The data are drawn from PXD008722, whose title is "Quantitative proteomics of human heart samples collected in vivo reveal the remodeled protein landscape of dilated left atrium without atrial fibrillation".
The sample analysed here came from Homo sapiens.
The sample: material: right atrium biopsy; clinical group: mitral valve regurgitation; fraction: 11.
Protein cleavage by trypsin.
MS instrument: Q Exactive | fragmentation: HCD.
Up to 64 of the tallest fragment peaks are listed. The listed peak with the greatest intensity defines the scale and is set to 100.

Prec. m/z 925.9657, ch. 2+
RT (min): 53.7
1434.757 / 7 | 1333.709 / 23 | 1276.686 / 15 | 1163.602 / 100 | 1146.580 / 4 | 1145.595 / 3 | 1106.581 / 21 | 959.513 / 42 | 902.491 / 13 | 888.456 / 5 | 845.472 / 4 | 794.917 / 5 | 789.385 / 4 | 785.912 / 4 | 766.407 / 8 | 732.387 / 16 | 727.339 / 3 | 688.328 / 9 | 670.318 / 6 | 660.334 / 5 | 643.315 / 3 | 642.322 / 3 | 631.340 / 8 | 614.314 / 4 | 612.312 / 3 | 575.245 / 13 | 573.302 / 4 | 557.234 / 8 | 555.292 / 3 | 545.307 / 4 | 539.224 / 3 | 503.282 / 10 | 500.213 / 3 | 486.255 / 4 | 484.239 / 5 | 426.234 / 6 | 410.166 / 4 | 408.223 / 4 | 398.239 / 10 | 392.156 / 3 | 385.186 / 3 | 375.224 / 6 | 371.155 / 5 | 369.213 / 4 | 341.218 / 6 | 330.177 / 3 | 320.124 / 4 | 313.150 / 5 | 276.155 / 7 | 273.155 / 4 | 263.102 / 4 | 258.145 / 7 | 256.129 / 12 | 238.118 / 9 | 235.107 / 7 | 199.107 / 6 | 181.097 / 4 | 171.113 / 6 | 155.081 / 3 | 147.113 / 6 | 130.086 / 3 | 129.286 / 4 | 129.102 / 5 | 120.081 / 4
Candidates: {"N[+0.9840]FGPTGIGFGGLTQQVEK": "99%"}
PTMs: deamidation on N1 | Elemental formula: C83H127N21O27 | Monoisotopic mass: 1849.9210 Da | Precursor mass error: -2.3 ppm | Bonds covered: 16 of 17 | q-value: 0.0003 | Protein match: Cysteine and glycine-rich protein 3 (CSRP3, P50461) | Position in protein: 175-192 | Protein's organism: Homo sapiens | Neutral mass: 1849.917 Da | Residues the ladder does not order: N1-F2
Fragment ions: 120.08 [imm. F], 129.10 [y1-H2O], 130.09 [y1-NH3], 147.11 [y1], 155.08 [internal GP], 171.11 [internal GI], 181.10 [internal PT-H2O], 199.11 [internal PT], 235.11 [a2], 238.12 [internal GPT-H2O], 256.13 [internal GPT], 258.15 [y2-H2O], 263.10 [b2], 276.16 [y2], 313.15 [internal GPTG], 320.12 [b3], 369.21 [internal PTGI], 375.22 [y3], 426.23 [internal PTGIG], 486.26 [y4-NH3], 500.21 [b5-H2O], 503.28 [y4], 557.23 [b6-H2O], 573.30 [y11-H2O++], 575.25 [b6], 614.31 [y5-NH3], 631.34 [y5], 660.33 [a7], 670.32 [b7-H2O], 688.33 [b7], 727.34 [b8-H2O], 732.39 [y6], 766.41 [y15++], 785.91 [y16-H2O++], 794.92 [y16++], 845.47 [y7], 902.49 [y8], 959.51 [y9], 1106.58 [y10], 1145.60 [y11-H2O], 1146.58 [y11-NH3], 1163.60 [y11], 1276.69 [y12], 1333.71 [y13], 1434.76 [y14]